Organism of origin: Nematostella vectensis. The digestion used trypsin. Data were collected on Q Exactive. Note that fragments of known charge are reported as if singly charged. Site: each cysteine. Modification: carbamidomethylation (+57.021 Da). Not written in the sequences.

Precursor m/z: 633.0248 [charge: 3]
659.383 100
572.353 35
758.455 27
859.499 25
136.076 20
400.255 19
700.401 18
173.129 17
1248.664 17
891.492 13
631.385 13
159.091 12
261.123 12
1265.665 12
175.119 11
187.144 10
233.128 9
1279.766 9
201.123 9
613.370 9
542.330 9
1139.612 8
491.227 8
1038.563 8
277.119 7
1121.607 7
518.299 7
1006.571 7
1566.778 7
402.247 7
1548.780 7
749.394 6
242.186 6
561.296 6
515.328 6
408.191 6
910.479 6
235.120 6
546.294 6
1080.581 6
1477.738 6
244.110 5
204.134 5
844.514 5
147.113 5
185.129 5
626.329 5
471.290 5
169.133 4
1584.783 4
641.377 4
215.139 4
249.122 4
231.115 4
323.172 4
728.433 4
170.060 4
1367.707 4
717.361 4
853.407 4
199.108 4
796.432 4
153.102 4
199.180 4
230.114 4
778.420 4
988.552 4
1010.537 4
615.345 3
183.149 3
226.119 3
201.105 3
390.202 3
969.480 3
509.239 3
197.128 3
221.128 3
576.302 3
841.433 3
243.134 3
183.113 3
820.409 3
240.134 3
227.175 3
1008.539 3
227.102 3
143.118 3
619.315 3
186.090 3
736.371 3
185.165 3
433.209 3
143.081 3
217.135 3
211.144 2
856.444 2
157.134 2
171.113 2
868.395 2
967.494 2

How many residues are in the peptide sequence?
It has 16 residues.

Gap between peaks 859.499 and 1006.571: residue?
That is a gap of 147.072, so it matches phenylalanine (F) (residue mass 147.068).

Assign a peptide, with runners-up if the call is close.
LKFEIPYFTVSGIQVR, 99%

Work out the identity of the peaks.
immonium Y at 136.076 | int GI-CO at 143.118 | int GI at 171.113 | int TV-CO at 173.129 | y1 at 175.119 | int TV-H2O at 183.113 | int IP-CO at 183.149 | int TV at 201.123 | int IP at 211.144 | int EI-CO at 215.139 | int FT-CO at 221.128 | int FT-H2O at 231.115 | int PY-CO at 233.128 | b2 at 242.186 | int EI at 243.134 | int FT at 249.122 | int PY at 261.123 | int FE at 277.119 | int FEI at 390.202 | y3 at 402.247 | int PYF at 408.191 | int PYFT at 509.239 | y4 at 515.328 | b4 at 518.299 | b9-H2O(2+) at 561.296 | y5 at 572.353 | b5-H2O at 613.370 | b5 at 631.385 | y6-H2O at 641.377 | y6 at 659.383 | b6 at 728.433 | y7 at 758.455 | y8 at 859.499 | b7 at 891.492 | y9-H2O at 988.552 | y9 at 1006.571 | b8 at 1038.563 | b9-H2O at 1121.607 | b9 at 1139.612 | y11-H2O at 1248.664

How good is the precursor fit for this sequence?
m/z (calc) = 633.0242; error = +0.9 ppm.

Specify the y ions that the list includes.
y1, y3, y4, y5, y6, y7, y8 and y9.

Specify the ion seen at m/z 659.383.
The ion y6 accounts for m/z 659.383: the last 6 residues (SGIQVR), charge 1+.

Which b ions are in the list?
b2, b4, b5, b6, b7, b8 and b9.